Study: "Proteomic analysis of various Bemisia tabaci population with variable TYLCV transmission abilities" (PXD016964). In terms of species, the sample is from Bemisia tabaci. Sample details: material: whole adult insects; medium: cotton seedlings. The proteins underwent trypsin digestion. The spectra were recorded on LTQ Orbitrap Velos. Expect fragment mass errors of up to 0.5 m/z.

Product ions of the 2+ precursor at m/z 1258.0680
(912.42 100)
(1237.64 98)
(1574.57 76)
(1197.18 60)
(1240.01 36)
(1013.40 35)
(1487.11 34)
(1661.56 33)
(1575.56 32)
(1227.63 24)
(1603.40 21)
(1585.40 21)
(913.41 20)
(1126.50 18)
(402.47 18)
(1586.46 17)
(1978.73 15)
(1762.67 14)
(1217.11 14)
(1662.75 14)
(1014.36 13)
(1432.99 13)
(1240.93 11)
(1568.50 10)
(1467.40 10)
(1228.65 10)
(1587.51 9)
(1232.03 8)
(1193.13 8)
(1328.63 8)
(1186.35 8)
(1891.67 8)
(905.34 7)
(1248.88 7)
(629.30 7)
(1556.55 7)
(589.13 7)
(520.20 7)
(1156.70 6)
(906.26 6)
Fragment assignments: 520.20 -> b5-NH3; 629.30 -> y6; 912.42 -> y8; 913.41 -> y8 isotope; 1013.40 -> y9; 1014.36 -> y9 isotope; 1126.50 -> y10; 1227.63 -> y11; 1228.65 -> y11 isotope; 1248.88 -> precursor-H2O++; 1328.63 -> y12; 1556.55 -> y14-H2O; 1574.57 -> y14; 1575.56 -> y14 isotope; 1585.40 -> b15-H2O; 1603.40 -> b15; 1661.56 -> y15; 1662.75 -> y15 isotope; 1762.67 -> y16; 1891.67 -> y17; 1978.73 -> y18
Interpretation: QGYGMSETSPC[Methylthio]TTLTPWNLPASK
Confidence: 0.99
Calculated monoisotopic mass: 2514.1229 Da; Cleavages seen: 11 of 22; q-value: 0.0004; Source protein: Luciferin 4-monooxygenase (BEMITA_LOCUS5284, A0A9P0A814); Protein positions: 318-340; Precursor neutral mass: 2514.121 Da; Residues whose order the peaks leave open: Q1-M5, P10-C11, P16-W17, N18-K23